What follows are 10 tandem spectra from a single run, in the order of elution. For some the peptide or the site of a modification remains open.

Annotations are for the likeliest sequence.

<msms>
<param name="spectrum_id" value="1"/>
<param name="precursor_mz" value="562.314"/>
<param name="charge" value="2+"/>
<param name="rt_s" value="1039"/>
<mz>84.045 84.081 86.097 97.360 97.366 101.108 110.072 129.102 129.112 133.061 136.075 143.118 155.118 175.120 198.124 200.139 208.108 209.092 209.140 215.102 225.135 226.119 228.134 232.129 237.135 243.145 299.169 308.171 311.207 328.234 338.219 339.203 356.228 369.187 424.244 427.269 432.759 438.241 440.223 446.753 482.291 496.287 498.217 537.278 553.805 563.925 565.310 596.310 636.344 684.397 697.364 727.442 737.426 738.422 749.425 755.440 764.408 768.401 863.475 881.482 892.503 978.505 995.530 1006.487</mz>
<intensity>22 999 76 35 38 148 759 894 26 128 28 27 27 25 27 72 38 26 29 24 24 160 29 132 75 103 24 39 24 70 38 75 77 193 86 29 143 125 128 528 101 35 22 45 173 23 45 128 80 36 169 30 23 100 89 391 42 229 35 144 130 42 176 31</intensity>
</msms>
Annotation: K-NH3 immonium = 84.081; H immonium = 110.072; b9++ = 446.753; b8 = 755.440; y8 = 768.401; y3 = 369.187; y10 = 995.530; parent-NH3++ = 553.805; y7 = 697.364; b2-NH3 = 226.119; a1 = 101.108; y9 = 881.482; y2 = 232.129; b9 = 892.503; y6 = 596.310; y4 = 440.223; y1 = 133.061; b9-NH3++ = 438.241; b2 = 243.145; b8-NH3 = 738.422; b3 = 356.228; L/I immonium = 86.097; HV internal = 237.135; b3-NH3 = 339.203; NI-CO internal = 200.139; a3 = 328.234; y10-NH3 = 978.505; VAH internal = 308.171; b3-H2O = 338.219; b7 = 684.397; b10++ = 496.287; y9-H2O = 863.475; a8 = 727.442; NI internal = 228.134; HV-CO internal = 209.140; b4 = 427.269; y2-NH3 = 215.102; NIA internal = 299.169; b2-H2O = 225.135; b8-H2O = 737.426
Call: KNIATGVAHVN [99%]
Bond coverage: 9 of 10
Protein match: Small ribosomal subunit protein uS11 (rpsK, A1B051)

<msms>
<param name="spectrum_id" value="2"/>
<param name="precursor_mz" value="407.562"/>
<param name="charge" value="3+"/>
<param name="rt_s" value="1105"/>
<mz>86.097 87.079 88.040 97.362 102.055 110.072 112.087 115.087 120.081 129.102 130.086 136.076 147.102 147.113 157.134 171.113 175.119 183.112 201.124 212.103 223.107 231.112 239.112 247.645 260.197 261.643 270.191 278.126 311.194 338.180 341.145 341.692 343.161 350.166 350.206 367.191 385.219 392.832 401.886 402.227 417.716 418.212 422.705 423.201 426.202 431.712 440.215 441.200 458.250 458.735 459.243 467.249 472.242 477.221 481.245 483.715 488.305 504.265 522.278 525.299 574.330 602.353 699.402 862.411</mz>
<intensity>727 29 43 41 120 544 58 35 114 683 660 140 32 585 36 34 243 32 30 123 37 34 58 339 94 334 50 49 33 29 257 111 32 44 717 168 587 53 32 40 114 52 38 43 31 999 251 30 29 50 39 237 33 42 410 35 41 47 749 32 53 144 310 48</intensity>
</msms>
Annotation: b7++ = 431.712; b4 = 522.278; L/I immonium = 86.097; y6++ = 350.206; y1-H2O = 129.102; y1-NH3 = 130.086; b3 = 385.219; y1 = 147.113; H immonium = 110.072; b8++ = 481.245; b4++ = 261.643; y6 = 699.402; PNE internal = 341.145; PNEV internal = 440.215; b6++ = 367.191; y5 = 602.353; PN internal = 212.103; E immonium = 102.055; y6-NH3++ = 341.692; y2 = 260.197; R-NH3 immonium = 112.087; b2 = 270.191; b7 = 862.411; b4-H2O = 504.265; b7-NH3++ = 423.201; y4 = 488.305; b7-H2O++ = 422.705; b8-H2O++ = 472.242; NEV internal = 343.161; parent-NH3+++ = 401.886
Call: RLN(+0.98)HPNEVLK [99%]
Bond coverage: 8 of 9
Protein match: Polyribonucleotide nucleotidyltransferase (pnp, A1B5P9)

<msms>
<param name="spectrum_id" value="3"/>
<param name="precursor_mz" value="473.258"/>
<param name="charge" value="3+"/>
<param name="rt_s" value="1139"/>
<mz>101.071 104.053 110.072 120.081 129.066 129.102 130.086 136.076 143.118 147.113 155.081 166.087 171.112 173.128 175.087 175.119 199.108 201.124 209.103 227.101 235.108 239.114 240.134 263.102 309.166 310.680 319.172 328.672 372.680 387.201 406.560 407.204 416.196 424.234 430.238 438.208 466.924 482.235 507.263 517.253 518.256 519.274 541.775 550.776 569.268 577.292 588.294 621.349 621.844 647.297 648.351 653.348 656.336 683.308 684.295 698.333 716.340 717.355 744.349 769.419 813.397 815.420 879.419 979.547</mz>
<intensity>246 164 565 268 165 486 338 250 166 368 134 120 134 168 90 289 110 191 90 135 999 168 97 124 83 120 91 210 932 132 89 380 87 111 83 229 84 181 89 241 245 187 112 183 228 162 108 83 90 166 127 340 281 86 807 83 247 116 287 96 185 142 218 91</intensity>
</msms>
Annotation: H immonium = 110.072; y1-H2O = 129.102; AHTP internal = 407.204; y1 = 147.113; y1-NH3 = 130.086; y6 = 656.336; a2 = 101.071; b6-H2O 13C = 518.256; b6-H2O = 517.253; b5 = 438.208; y6++ = 328.672; y5 = 519.274; b11++ = 550.776; b2 = 129.066; b12-H2O++ = 577.292; b7 = 648.351; b11-H2O++ = 541.775; y7 = 769.419; y9 = 979.547; y11+++ = 406.560; b10++ = 507.263; parent-H2O+++ = 466.924; y12+++ = 430.238
Call: GAAHTPIIHDSAVK selected as M+1 [99%]
Bond coverage: 9 of 13
Protein match: Xanthine dehydrogenase, molybdenum binding subunit apoprotein / Xanthine oxidase (Pden_4258, A1B9X8)

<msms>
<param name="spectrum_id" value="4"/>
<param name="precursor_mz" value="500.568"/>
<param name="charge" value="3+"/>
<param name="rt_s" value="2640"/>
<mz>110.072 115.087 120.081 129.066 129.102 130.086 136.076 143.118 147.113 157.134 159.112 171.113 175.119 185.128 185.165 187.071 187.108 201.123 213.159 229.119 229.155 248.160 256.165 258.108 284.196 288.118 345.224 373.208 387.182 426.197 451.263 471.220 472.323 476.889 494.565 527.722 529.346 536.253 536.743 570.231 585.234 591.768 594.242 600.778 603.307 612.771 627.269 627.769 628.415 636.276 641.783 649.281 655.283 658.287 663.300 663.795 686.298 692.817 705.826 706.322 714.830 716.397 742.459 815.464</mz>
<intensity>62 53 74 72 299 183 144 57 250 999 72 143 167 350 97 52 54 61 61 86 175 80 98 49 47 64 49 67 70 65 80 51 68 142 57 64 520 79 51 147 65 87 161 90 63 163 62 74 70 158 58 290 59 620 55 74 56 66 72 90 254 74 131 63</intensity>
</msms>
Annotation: a2 = 157.134; y13++ = 658.287; b2 = 185.128; y1-H2O = 129.102; y13-H2O++ = 649.281; y14++ = 714.830; y1 = 147.113; y1-NH3 = 130.086; LG internal = 171.113; y14+++ = 476.889; y14-NH3++ = 706.322; y12++ = 600.778; y12-H2O++ = 591.768; LD internal = 229.119; y2 = 248.160; y11++ = 536.253; GA internal = 129.066; y14-H2O++ = 705.826; y4-NH3++ = 201.123; LG-CO internal = 143.118; parent-H2O+++ = 494.565
Call: ALDETLGSGAEGLTK + a calcium ion in place of two protons (+37.947 Da) (site open) [40%]

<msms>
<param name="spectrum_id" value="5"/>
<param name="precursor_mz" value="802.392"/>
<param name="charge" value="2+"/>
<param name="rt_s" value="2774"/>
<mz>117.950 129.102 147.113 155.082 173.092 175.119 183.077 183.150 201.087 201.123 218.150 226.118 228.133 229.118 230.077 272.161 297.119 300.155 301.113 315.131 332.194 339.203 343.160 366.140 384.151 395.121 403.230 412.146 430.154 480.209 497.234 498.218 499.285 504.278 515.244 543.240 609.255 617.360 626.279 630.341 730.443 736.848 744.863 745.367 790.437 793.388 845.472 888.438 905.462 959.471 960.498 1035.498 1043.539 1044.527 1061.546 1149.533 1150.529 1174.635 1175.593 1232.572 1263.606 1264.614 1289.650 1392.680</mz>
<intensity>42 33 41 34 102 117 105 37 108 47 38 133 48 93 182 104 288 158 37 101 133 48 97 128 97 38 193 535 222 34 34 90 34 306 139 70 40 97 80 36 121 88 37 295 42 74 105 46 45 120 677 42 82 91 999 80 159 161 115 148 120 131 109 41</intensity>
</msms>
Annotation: y10 = 1061.546; y9 = 960.498; b4-H2O = 412.146; y5 = 504.278; b3-H2O = 297.119; b4 = 430.154; y4 = 403.230; ND internal = 230.077; y11 = 1174.635; a5 = 515.244; y3 = 332.194; y7 = 730.443; y12 = 1289.650; b2 = 201.087; b2-H2O = 183.077; y8 = 845.472; a2 = 173.092; b3 = 315.131; NDL internal = 343.160; y6 = 617.360; DL internal = 229.118; y10-NH3 = 1044.527; y10-H2O = 1043.539; b6-H2O = 626.279; parent-H2O++ = 793.388; b5 = 543.240; y2-NH3 = 201.123; y1 = 147.113; y2 = 218.150; AND internal = 301.113; y1-H2O = 129.102
Call: EANDLTN(+0.98)DLLTANAK [99%]
Bond coverage: 13 of 14
Protein match: Toxic anion resistance family protein (Pden_2951, A1B691)

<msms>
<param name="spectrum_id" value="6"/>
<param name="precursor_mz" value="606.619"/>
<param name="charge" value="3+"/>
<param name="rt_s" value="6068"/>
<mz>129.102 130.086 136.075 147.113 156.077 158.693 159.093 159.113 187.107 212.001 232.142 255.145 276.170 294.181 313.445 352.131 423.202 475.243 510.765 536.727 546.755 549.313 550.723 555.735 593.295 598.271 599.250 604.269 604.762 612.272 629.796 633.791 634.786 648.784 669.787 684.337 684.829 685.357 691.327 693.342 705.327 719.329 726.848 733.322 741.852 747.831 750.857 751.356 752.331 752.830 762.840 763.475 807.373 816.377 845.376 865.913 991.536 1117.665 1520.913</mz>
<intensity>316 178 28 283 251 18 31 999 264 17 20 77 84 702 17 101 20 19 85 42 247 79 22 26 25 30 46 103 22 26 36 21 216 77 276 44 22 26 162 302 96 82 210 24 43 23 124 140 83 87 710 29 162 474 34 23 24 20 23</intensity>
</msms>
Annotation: a2 = 159.113; y2 = 294.181; y15++ = 816.377; y1-H2O = 129.102; y1 = 147.113; b2 = 187.107; y1-NH3 = 130.086; y15-H2O++ = 807.373; y14++ 13C = 751.356; y14++ = 750.857; y2-H2O = 276.170; y14-H2O++ = 741.852; y16++ = 865.913
Call: SVMDSGPLAGFPVIDFK, carrying a calcium ion in place of two protons (+37.947 Da) at an undetermined site [40%]

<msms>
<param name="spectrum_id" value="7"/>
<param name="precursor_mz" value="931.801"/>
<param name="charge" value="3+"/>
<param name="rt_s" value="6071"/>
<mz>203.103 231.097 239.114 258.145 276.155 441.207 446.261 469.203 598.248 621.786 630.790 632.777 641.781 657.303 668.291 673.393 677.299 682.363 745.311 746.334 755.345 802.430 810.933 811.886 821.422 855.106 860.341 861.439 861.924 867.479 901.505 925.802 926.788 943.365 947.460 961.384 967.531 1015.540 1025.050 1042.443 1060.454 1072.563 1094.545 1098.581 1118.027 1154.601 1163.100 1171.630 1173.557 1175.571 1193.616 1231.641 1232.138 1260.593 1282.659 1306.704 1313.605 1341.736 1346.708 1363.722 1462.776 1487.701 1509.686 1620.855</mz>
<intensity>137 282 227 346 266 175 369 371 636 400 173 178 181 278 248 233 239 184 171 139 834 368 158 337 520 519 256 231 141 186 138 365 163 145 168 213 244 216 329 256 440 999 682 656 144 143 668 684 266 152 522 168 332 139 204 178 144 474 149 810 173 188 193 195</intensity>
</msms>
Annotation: none made
Call: unassigned

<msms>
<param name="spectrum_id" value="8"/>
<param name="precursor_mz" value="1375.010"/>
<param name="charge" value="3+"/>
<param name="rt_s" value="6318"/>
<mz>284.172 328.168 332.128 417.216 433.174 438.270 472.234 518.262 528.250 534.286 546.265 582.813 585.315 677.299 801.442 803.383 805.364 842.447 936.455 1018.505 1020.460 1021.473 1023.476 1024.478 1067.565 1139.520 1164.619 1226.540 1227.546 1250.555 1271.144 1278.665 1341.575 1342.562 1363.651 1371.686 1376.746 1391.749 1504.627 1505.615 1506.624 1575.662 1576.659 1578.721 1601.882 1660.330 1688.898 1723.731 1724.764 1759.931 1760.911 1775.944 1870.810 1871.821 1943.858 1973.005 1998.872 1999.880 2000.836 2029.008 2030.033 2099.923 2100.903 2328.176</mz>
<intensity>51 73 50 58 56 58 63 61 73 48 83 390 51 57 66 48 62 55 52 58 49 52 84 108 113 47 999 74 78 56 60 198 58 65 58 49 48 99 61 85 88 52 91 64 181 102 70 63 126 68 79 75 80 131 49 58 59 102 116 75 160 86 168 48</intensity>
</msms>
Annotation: y11 = 1164.619; y11++ = 582.813; y12 = 1278.665; y15 = 1601.882; y10 = 1067.565; b20-NH3 13C = 1999.880; y13 = 1391.749; b5 = 546.265; y17 = 1775.944; b3-H2O = 328.168; b5-H2O = 528.250; y16 = 1688.898; y15++ = 801.442; y4 = 472.234; b7 = 805.364; a5 = 518.262; b20-NH3 = 1998.872; b4 = 417.216; b13-H2O = 1363.651; PILN internal = 438.270; b6 = 677.299; TMAE internal = 433.174; b12-H2O = 1250.555; y8 = 842.447; y2 = 284.172; y5 = 585.315; MAE internal = 332.128; y10++ = 534.286
Call: LTMAEMQGGTFTISNGGVYGSLMSSPILNPPQSGILGMHK selected as M+1 [50%] or LTMAEMQGGTFTISN(+0.98)GGVYGSLMSSPILNPPQSGILGMHK [40%]
Protein match: Dihydrolipoyllysine-residue succinyltransferase component of 2-oxoglutarate dehydrogenase complex (Pden_0554, A1AZH2)

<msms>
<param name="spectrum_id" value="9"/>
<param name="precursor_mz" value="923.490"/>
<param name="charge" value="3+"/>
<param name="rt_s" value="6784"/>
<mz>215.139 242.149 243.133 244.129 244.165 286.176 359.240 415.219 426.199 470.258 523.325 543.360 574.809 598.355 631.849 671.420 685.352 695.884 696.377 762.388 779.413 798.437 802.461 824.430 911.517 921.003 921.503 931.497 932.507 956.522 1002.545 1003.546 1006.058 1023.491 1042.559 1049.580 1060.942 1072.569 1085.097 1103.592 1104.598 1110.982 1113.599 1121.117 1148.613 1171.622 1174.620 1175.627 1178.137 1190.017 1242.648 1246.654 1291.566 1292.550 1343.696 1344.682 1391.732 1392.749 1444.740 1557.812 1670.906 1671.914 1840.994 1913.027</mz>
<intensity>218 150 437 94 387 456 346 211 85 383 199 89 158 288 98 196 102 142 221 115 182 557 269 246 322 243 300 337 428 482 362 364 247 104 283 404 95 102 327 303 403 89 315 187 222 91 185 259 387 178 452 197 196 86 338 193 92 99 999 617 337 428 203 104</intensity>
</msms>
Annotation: y8 13C = 932.507; y10 13C = 1104.598; y9 13C = 1003.546; y9 = 1002.545; y3 = 359.240; y8 = 931.497; y10 = 1103.592; b8 = 921.503; y7 = 802.461; y11 13C = 1175.627; b7 = 824.430; b10 = 1148.613; y6 = 671.420; y11 = 1174.620; b10++ = 574.809; b12++ = 695.884; y5 = 543.360
Call: LMESLHLPLNLEMAATAEMQAIALR selected as M+2 [95%]
Bond coverage: 12 of 24
Protein match: Pyridoxine 5'-phosphate synthase (pdxJ, A1AZ42)

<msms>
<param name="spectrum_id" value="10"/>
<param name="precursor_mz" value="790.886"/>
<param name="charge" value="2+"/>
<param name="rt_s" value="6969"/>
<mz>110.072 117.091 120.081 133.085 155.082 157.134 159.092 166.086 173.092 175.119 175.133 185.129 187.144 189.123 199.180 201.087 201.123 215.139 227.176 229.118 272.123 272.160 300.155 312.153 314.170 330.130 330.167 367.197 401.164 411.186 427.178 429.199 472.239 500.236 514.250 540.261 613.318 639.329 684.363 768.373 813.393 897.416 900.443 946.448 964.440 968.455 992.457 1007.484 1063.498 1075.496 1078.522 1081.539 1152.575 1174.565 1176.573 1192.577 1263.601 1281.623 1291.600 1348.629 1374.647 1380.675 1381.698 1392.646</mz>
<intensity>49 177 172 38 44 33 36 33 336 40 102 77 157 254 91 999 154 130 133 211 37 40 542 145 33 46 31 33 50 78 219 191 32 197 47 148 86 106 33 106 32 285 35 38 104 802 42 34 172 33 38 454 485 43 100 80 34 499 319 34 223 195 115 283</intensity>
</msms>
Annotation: b2 = 201.087; y9 = 968.455; b3 = 300.155; y12 = 1281.623; y11 = 1152.575; y10 = 1081.539; a2 = 173.092; b12 = 1291.600; y8 = 897.416; b13 = 1392.646; y2 = 189.123; b13-H2O = 1374.647; y4 = 427.178; EV internal = 229.118; b5 = 500.236; y13 = 1380.675; b4 = 429.199; TL-CO internal = 187.144; EV-CO internal = 201.123; y5 = 540.261; TL internal = 215.139; y7 = 768.373; y6 = 639.329; b6 = 613.318; b4-H2O = 411.186; AL internal = 185.129; AEE internal = 330.130; a3 = 272.160; y12-H2O = 1263.601; AL-CO internal = 157.134; b7 = 684.363; EAL internal = 314.170; a5 = 472.239; b8 = 813.393
Call: AEVEALAEEVLDTLG with a sodium ion in place of a proton (+21.982 Da); the site is not settled [90%]
Protein match: Cobyrinic acid a,c-diamide synthase (Pden_1306, A1B1L7)

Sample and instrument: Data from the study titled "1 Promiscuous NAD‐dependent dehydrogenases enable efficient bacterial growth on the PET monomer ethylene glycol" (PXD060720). Origin (species): Paracoccus denitrificans SD1. Sample details: material: cells. The proteins were cleaved with trypsin. Acquired on Orbitrap Exploris 480 with HCD.